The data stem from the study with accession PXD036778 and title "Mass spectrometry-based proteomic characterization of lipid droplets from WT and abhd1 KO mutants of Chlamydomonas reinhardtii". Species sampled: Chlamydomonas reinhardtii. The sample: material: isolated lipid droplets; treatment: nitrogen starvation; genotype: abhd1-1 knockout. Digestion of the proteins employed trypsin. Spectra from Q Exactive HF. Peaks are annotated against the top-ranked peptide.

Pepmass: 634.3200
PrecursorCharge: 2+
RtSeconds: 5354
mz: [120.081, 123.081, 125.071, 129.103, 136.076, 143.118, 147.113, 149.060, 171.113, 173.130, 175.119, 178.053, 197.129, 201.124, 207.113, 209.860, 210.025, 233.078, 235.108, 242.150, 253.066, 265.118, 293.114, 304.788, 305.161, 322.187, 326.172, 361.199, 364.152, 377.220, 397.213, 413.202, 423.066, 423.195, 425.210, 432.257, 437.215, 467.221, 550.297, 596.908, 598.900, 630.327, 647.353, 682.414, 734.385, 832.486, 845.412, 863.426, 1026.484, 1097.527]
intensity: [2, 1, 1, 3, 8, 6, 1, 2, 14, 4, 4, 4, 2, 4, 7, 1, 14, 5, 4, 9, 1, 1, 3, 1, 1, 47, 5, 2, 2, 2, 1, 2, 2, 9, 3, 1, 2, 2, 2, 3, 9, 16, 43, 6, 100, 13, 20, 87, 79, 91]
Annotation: y1 +R at 175.119, y2 +F at 322.187, y3 +D at 437.215, y4 +L at 550.297, y5 +P at 647.353, y6 +S at 734.385, y7 +E at 863.426, y8 +Y at 1026.484, y9 +A at 1097.527, b2 +VA at 171.113, b3 +A at 242.150, y2-NH3 at 305.161, y5-NH3 at 630.327, y7-H2O at 845.412, a2 at 143.118, AY-CO internal at 207.113, AY internal at 235.108, YE-CO internal at 265.118, YE internal at 293.114, PLD internal at 326.172, AYE internal at 364.152, SPLD internal at 413.202, imm. F at 120.081, imm. Y at 136.076
Match: VAAYESPLDFR, probability 0.99
Chemical formula: C58H86N14O18
Calculated monoisotopic mass: 1266.6245 Da
Precursor error: +0.8 ppm
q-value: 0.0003
Protein's organism: Chlamydomonas reinhardtii
Neutral mass: 1266.625 Da
Order not fixed by the main ion series: V1-A2